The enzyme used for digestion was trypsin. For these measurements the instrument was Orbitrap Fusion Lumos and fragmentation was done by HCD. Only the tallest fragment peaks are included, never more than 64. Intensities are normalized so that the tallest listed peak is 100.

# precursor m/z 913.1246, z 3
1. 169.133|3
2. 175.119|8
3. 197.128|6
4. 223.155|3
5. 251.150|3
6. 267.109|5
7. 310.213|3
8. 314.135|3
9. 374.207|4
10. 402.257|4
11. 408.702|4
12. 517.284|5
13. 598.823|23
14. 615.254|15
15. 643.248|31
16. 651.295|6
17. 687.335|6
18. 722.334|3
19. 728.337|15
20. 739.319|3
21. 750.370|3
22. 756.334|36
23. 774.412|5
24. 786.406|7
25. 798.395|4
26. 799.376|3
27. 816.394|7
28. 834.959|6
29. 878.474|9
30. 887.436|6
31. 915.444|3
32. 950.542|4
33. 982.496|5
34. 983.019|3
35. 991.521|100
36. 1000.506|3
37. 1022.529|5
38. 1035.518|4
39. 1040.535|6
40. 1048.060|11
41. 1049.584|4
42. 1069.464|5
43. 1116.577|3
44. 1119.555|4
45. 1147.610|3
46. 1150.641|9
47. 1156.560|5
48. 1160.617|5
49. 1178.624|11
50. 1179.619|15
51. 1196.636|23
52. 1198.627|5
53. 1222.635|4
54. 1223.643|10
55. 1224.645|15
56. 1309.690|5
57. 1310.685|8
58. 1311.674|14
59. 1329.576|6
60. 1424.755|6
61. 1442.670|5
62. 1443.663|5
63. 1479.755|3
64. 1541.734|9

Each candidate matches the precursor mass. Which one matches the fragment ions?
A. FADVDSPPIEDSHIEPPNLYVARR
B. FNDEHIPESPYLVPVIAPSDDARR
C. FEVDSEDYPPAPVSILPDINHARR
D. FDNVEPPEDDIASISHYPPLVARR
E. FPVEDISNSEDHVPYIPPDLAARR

Best fit: B
Matches among the b and y ions: 2 for A, 20 for B, 2 for C, 3 for D and 2 for E.

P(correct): 99%
Annotation: 169.133 is int VP-CO; 175.119 is y1; 197.128 is int VP; 223.155 is int HI-CO; 251.150 is int HI; 267.109 is int EH; 310.213 is int LVP; 314.135 is int PES; 374.207 is int PYL; 402.257 is y3; 408.702 is y7++; 517.284 is y4; 598.823 is y11++; 615.254 is a5; 643.248 is b5; 687.335 is int PESPYL; 728.337 is a6; 756.334 is b6; 798.395 is y7-H2O; 799.376 is y7-NH3; 816.394 is y7; 834.959 is y15++; 878.474 is y16++; 887.436 is y8; 982.496 is y9-H2O; 983.019 is y18-NH3++; 991.521 is y18++; 1000.506 is y9; 1048.060 is y19++; 1069.464 is b9; 1116.577 is y20++; 1178.624 is y11-H2O; 1179.619 is y11-NH3; 1196.636 is y11; 1329.576 is b11; 1442.670 is b12; 1443.663 is b12 isotope; 1541.734 is b13